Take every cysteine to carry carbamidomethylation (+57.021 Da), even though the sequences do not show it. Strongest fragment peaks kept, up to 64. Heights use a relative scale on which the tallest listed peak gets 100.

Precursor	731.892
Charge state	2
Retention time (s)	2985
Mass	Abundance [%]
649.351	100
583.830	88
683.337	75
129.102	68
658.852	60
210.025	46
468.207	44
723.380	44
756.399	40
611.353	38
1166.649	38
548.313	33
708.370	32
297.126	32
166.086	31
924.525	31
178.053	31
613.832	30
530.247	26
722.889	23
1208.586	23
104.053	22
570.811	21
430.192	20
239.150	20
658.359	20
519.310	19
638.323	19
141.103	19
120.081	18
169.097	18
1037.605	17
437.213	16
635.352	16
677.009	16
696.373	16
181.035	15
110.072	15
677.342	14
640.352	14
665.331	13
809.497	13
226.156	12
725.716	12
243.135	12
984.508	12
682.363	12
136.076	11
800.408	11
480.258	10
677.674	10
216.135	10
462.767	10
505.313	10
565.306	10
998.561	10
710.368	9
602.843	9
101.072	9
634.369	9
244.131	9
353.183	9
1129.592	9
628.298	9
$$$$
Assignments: y1 (166.086), y2 (297.126), y11++ (696.373), b2 (169.097), b7 (809.497), b8 (924.525), b8++ (462.767), b9 (1037.605), b9++ (519.310), b10 (1166.649), b10++ (583.830), b11++ (649.351), b11-H2O++ (640.352), a2 (141.103), parent-H2O++ (722.889), parent-NH3++ (723.380), Imm-M (104.053), Imm-F (120.081)
Rank 1: APKVREKDIEMF
Certainty: firm, 99%
Modified residues: none
Formula: C65H107N17O19S
Calculated monoisotopic mass: 1461.7650 Da
Bond coverage: 7 of 11
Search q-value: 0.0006
Source protein: Striatin-interacting protein 1 (STRIP1, Q5VSL9)
Residues: 425-436
Organism: Homo sapiens
Precursor neutral mass: 1461.769 Da
Order not fixed by the main ion series: K3-K7

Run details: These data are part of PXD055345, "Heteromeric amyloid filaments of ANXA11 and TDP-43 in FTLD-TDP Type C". In terms of species, the sample is from Homo sapiens. Proteins were proteolysed with chymotrypsin. Instrument: Q Exactive Plus; fragmentation: HCD.